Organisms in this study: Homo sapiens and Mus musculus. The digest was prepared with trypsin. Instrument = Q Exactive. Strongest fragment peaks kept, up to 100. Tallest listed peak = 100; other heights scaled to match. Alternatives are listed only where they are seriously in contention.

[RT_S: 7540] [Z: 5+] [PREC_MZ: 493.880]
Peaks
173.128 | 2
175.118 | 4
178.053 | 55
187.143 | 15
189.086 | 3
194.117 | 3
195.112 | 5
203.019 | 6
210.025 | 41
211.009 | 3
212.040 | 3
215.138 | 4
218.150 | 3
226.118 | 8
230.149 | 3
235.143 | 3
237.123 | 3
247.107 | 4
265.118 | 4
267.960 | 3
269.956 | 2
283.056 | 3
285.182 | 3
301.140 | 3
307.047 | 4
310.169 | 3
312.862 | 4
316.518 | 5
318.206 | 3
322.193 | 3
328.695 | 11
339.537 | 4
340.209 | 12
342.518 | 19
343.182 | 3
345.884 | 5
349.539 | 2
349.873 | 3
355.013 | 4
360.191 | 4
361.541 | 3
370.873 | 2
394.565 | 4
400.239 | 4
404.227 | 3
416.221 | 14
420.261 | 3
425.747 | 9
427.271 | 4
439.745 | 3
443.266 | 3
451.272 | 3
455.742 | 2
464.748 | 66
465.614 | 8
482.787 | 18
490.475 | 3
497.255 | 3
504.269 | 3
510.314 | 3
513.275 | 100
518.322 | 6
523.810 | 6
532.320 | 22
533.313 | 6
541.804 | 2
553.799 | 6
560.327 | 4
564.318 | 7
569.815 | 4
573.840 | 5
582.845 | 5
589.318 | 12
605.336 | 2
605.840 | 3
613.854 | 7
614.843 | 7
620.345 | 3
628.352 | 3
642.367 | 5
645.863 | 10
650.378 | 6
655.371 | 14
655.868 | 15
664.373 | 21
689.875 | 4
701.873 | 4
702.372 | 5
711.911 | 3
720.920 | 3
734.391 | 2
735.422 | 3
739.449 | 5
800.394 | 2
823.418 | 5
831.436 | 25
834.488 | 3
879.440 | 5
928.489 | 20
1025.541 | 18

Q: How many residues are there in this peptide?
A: 22 residues.

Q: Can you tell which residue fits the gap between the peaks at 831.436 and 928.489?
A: Difference 97.053, in line with proline (P) (residue mass 97.053).

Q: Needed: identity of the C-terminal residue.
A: Lysine, written K.

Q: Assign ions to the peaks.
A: y2+ +AK at 218.150, y6+ at 734.391, y7+ +P at 831.436, y7++ at 416.221, y8+ +P at 928.489, y8++ at 464.748, y8+++ at 310.169, y9+ +P at 1025.541, y9++ at 513.275, y9+++ at 342.518, y10++ +I at 569.815, y11++ +T at 620.345, y12++ +Y at 701.873, b2+ +TK at 230.149, b4+ +GR at 443.266, b7+ +PKA at 739.449, b9++ +PQ at 482.787, b9+++ at 322.193, b10++ +V at 532.320, b11++ +Y at 613.854, b12++ +T at 664.373, b13++ +I at 720.920, y8-H2O++ at 455.742, y9-H2O++ at 504.269, b10-NH3++ at 523.810, b11-NH3++ at 605.336, b12-H2O++ at 655.371, b12-NH3++ at 655.868, b13-H2O++ at 711.911, precursor-NH3^5 at 490.475, internal TI-CO at 187.143, internal PP at 195.112, internal TI at 215.138, internal PQ at 226.118, internal YT-CO at 237.123, internal YT-H2O at 247.107, internal YT at 265.118, internal PPPK at 420.261, b11-NH3++ iso1 at 605.840, y12++ iso1 at 702.372

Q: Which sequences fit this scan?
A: TKGRPKAPQVYTIPPPKEQMAK (confident, 99%)